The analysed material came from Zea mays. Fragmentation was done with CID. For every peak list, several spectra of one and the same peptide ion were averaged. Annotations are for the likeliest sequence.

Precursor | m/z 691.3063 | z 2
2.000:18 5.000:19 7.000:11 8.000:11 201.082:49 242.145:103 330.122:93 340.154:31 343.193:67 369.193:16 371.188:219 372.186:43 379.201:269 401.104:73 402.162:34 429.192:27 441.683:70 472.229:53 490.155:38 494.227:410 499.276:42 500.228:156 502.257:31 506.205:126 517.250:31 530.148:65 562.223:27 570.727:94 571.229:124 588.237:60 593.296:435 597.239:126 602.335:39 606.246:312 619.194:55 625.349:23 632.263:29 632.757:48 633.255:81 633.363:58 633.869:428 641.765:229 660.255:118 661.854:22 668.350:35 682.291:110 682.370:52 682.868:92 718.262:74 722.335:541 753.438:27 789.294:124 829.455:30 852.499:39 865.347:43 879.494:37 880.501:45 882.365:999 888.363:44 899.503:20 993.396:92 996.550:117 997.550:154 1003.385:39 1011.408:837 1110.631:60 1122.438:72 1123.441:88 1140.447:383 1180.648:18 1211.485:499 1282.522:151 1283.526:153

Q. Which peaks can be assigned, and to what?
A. 379.201 [y3], 494.227 [y4], 593.296 [y5], 722.335 [y6], 882.365 [y7], 441.683 [y7^2], 1011.408 [y8], 506.205 [y8^2], 1140.447 [y9], 570.727 [y9^2], 1211.485 [y10], 606.246 [y10^2], 1282.522 [y11], 641.765 [y11^2], 242.145 [b3], 371.188 [b4], 500.228 [b5], 660.255 [b6], 789.294 [b7], 888.363 [b8], 1003.385 [b9], 865.347 [y7-NH3], 993.396 [y8-H2O], 1122.438 [y9-H2O], 562.223 [y9-NH3^2], 597.239 [y10-H2O^2], 632.757 [y11-H2O^2], 633.255 [y11-NH3^2], 343.193 [a4], 472.229 [a5], 632.263 [a6], 682.291 [precursor-H2O^2], 201.082 [AE internal], 330.122 [AEE internal], 490.155 [AEEC(+57.02) internal], 372.186 [b4 isotope], 571.229 [y9^2 isotope], 1123.441 [y9-H2O isotope], 1283.526 [y11 isotope]

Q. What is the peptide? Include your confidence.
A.
1) VAAEEC(+57.02)EVDGFR (confidence 99%)

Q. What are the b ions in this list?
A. b3, b4, b5, b6, b7, b8 and b9.

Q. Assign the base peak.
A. m/z 882.365, ion y7, the last 7 residues (CEVDGFR), charge 1+.